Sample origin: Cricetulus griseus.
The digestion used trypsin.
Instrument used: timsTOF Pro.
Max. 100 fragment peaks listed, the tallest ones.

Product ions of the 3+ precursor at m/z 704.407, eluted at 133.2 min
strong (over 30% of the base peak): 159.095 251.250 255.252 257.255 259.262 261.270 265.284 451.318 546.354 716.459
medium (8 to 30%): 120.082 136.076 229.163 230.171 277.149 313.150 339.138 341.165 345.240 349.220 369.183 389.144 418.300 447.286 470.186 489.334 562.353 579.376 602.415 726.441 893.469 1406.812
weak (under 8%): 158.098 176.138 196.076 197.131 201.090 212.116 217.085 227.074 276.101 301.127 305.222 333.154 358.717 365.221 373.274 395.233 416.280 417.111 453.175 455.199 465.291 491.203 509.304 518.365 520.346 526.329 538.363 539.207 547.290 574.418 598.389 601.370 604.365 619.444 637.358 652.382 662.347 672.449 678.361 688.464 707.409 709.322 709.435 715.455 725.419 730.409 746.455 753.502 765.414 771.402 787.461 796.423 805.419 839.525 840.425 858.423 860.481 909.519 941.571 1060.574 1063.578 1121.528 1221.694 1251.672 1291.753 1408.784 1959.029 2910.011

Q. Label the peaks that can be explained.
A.
b4 716.459
y1 451.318
y3 726.441
b3 602.415
b2 489.334
y2 579.376
imm(F) 120.082
b1 418.300
y2-NH3 562.353
internal PQED 470.186
y4 839.525
a4 688.464
a3 574.418
b6 941.571

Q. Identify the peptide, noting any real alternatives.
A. (+304.21)-LALNPQEDSLFQK(+304.21) [0.99]

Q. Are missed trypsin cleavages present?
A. None were missed.

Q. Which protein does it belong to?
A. MKI67 FHA domain-interacting nucleolar phosphoprotein (Nifk, G3H134), residues 12 to 24.

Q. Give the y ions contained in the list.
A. y1, y2, y3 and y4.